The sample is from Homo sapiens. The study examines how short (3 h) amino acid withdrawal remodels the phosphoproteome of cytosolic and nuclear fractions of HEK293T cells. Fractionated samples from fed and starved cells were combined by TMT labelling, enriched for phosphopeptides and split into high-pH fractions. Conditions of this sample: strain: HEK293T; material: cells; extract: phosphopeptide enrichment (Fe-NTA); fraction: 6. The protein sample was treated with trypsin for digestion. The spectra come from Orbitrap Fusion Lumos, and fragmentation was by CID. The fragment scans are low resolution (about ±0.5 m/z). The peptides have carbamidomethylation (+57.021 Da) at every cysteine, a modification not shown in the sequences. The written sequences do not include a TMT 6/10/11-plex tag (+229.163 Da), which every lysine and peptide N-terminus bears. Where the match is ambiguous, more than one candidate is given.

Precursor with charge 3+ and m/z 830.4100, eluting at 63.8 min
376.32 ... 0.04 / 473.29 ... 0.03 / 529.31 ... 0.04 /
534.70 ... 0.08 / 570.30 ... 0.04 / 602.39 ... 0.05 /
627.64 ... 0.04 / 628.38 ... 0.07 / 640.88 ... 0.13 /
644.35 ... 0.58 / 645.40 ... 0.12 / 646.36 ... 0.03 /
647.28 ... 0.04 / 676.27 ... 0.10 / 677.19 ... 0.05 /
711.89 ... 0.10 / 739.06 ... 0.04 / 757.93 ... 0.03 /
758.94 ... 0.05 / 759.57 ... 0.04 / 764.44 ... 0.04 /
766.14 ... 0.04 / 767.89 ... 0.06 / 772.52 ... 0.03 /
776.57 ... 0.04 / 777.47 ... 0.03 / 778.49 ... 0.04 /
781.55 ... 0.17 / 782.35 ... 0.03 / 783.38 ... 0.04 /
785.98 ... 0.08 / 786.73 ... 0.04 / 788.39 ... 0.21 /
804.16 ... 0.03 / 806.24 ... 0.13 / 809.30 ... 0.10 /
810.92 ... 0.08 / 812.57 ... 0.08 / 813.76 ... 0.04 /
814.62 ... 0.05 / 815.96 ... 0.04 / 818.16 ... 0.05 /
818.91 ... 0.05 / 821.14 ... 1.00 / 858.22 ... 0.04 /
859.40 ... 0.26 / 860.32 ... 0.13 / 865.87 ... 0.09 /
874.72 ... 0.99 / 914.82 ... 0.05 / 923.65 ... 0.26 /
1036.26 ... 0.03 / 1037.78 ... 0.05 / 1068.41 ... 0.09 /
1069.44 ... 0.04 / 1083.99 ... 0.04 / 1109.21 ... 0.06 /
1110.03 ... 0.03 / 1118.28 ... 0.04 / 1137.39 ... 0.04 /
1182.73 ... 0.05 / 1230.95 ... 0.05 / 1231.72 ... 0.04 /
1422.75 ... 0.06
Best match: SVIDLRPEDVVHES[+79.9663]GSLGDR
Probability correct: 0.80
Not ruled out: SVIDLRPEDVVHESGS[+79.9663]LGDR - 0.15
The doubt is over which residue is modified.
Protein: Synaptotagmin-like protein 4 (SYTL4, Q96C24)
Residues: 274-293
Protein's organism: Homo sapiens
Precursor neutral mass: 2488.208 Da
Matched peaks for the leading candidate:
644.35	b4
645.40	b4 isotope
676.27	y12++
818.16	y15-H3PO4++
874.72	y16-H3PO4++
923.65	y16++
1109.21	b19-H3PO4++